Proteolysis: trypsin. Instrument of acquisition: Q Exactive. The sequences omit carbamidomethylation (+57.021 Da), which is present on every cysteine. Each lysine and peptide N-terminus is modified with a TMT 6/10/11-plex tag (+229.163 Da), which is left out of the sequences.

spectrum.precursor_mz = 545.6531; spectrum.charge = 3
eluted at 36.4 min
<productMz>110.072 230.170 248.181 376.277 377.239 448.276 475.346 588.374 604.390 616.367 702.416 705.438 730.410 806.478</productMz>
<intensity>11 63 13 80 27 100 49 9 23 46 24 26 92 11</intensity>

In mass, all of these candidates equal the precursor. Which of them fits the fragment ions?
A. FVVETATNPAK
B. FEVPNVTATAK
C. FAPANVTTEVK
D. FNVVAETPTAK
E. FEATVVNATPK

Answer: C, FAPANVTTEVK. Matched b and y fragment ions: 2 for A, 3 for B, 9 for C, 2 for D and 2 for E.

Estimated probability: 0.99
Peaks accounted for: 230.170 = tag ion | 376.277 = y1 | 377.239 = b1 | 448.276 = b2 | 475.346 = y2 | 588.374 = a4 | 604.390 = y3 | 616.367 = b4 | 702.416 = a5 | 705.438 = y4 | 730.410 = b5 | 806.478 = y5